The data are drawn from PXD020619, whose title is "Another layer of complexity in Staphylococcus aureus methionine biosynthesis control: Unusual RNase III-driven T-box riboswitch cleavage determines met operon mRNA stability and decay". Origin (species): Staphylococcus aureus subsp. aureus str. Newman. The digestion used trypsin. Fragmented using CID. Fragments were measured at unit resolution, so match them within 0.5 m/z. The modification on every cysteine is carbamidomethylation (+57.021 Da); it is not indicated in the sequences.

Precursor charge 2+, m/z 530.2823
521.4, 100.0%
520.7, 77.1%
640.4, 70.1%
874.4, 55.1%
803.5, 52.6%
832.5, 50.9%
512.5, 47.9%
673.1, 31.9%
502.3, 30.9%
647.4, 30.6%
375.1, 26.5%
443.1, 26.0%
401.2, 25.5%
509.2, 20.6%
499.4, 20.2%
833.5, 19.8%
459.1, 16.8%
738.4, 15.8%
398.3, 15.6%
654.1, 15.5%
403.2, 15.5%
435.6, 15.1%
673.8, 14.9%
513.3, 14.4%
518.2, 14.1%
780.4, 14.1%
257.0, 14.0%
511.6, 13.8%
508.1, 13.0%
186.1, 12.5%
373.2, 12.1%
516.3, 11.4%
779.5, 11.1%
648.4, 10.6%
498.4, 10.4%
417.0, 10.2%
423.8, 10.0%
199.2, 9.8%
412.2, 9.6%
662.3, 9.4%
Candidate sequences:
1. ANAYLESVGK(+8.01), likely, 75%
Fragment matches: y4 398.3 | y6 640.4 | y7 803.5 | y8 874.4 | b2 186.1 | b3 257.0 | b6 662.3 | y5-H2O 509.2 | b4-NH3 403.2 | b5-NH3 516.3 | precursor-H2O++ 521.4